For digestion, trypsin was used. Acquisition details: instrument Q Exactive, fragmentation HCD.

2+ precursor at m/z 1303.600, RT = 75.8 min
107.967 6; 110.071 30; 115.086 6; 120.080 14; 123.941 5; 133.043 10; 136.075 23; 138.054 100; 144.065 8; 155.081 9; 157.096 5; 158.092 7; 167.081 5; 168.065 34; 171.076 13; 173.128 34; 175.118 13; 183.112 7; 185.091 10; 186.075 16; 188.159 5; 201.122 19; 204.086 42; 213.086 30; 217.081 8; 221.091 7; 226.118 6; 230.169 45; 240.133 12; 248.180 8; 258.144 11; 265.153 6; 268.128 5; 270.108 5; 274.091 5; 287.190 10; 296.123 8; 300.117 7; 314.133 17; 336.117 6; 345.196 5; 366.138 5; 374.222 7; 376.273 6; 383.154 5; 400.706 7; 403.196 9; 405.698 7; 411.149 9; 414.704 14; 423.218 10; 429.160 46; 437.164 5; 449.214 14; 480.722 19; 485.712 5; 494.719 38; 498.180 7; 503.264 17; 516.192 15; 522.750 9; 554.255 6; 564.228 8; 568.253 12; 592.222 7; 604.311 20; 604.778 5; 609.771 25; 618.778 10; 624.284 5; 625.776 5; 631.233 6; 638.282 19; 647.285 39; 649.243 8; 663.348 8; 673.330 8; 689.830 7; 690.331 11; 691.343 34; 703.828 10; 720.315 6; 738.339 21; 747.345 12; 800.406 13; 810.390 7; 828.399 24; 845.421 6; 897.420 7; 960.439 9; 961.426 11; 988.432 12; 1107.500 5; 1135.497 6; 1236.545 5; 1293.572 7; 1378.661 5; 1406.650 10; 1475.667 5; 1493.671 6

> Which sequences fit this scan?
[+229.1629]-GSETSHC[+57.0215]FTGLSPDTDYGVTVF 0.99

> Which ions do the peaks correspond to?
int PDTD 429.160 | cleaved tag 230.169 | b5 691.343 | immonium H 110.071 | b6 828.399 | immonium Y 136.075 | b12-H2O^2+ 738.339 | b4 604.311 | int PDT 314.133 | b3 503.264 | immonium F 120.080 | a6 800.406 | b12^2+ 747.345 | b7 988.432 | int GLS-H2O 240.133 | int GLS 258.144 | b16^2+ 961.426 | b11^2+ 703.828 | b1 287.190 | b11 1406.650 | immonium C(cam) 133.043 | a7 960.439 | int PDT-H2O 296.123 | a5 663.348 | b5-H2O 673.330 | int PDTDYG 649.243 | int PDTDY 592.222 | int SPD 300.117 | b6-H2O 810.390 | b10 1293.572 | b2 374.222 | b8 1135.497 | y2 265.153 | int DYG 336.117 | b12 1493.671 | a8 1107.500 | b12-H2O 1475.667 | b9 1236.545 | a11 1378.661 | int TDYG 437.164